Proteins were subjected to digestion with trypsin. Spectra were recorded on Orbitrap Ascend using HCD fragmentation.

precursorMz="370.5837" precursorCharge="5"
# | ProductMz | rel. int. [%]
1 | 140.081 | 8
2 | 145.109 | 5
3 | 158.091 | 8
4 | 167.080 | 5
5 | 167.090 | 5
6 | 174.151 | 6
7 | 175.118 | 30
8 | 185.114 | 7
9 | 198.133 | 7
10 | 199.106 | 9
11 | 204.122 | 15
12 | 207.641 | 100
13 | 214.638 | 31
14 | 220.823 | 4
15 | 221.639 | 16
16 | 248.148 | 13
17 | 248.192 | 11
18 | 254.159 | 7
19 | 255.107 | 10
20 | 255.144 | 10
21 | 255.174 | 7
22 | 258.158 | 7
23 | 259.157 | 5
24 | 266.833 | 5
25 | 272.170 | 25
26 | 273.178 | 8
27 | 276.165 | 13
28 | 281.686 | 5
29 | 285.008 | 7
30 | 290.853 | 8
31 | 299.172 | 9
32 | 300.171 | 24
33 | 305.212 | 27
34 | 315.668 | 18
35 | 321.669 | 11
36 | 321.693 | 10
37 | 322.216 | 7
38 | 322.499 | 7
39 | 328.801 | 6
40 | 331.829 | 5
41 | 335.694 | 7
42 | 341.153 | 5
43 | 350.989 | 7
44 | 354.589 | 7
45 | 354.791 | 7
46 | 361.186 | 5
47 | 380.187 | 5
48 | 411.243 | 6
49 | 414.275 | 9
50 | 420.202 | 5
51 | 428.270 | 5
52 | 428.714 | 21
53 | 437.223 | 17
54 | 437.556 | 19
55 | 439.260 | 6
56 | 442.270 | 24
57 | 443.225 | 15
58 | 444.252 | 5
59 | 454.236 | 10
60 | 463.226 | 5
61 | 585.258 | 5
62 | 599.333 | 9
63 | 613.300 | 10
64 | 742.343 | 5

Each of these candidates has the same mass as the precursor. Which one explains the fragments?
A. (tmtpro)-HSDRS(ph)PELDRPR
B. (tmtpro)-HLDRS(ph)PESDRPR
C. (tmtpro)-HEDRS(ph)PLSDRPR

Option B. Compare the matched b and y ions: 6 for A, 12 for B and 7 for C.

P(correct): 99%
Assignments: y(1)-NH3+ at 158.09, y(1)+ at 175.12, y(3)++ at 214.64, b(1)++ at 221.64, y(2)-H2O+ at 254.16, y(2)-NH3+ at 255.14, y(2)+ at 272.17, b(4)+++ at 276.17, whole tag at 305.21, y(5)++ at 315.67, b(5)+++ at 331.83, b(3)++ at 335.69, p-H3PO4^5 at 350.99, y(6)++ at 380.19, y(3)-NH3+ at 411.24, a(1)+ at 414.28, y(7)-NH3++ at 420.20, y(3)+ at 428.27, y(7)++ at 428.71, b(1)+ at 442.27, y(8)-H3PO4++ at 463.23, int(PESDR) at 585.26, y(5)-NH3+ at 613.30, y(6)-NH3+ at 742.34